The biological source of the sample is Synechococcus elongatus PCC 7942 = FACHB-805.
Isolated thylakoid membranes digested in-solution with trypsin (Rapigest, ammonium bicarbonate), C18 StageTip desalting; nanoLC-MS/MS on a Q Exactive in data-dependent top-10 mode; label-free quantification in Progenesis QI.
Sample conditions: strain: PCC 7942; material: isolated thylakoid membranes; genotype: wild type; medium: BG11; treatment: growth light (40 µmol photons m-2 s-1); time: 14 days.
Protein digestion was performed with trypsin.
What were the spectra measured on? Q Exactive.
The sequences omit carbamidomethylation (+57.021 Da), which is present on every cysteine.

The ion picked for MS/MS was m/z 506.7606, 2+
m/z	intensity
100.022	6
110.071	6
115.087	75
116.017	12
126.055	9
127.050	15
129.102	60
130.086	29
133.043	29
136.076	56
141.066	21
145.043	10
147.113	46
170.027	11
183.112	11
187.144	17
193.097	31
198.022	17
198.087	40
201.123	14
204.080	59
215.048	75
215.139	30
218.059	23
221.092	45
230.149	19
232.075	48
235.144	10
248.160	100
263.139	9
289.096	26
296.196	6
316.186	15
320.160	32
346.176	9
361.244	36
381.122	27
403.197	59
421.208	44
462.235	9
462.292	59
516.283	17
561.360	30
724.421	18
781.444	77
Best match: ACGYVTITK
Conf.: confident, 99%
Mods: only the fixed ones
Chemical formula: C44H73N11O14S
Monoisotopic mass: 1011.5059 Da
Mass error: +0.7 ppm
Share of listed intensity explained: 72%
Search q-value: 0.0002
Ions assigned: 129.102 y(1)-H2O; 130.086 y(1)-NH3; 133.043 C(cam) immonium; 136.076 Y immonium; 147.113 y(1); 183.112 VT-H2O internal; 187.144 TI-CO internal; 193.097 GY-CO internal; 201.123 VT internal; 204.080 a(2); 215.139 TI internal; 218.059 CG internal; 221.092 GY internal; 230.149 y(2)-H2O; 232.075 b(2); 235.144 YV-CO internal; 248.160 y(2); 263.139 YV internal; 289.096 b(3); 316.186 TIT internal; 320.160 GYV internal; 361.244 y(3); 381.122 CGY internal; 421.208 GYVT internal; 462.235 y(8)-H2O²⁺; 462.292 y(4); 561.360 y(5); 724.421 y(6); 781.444 y(7)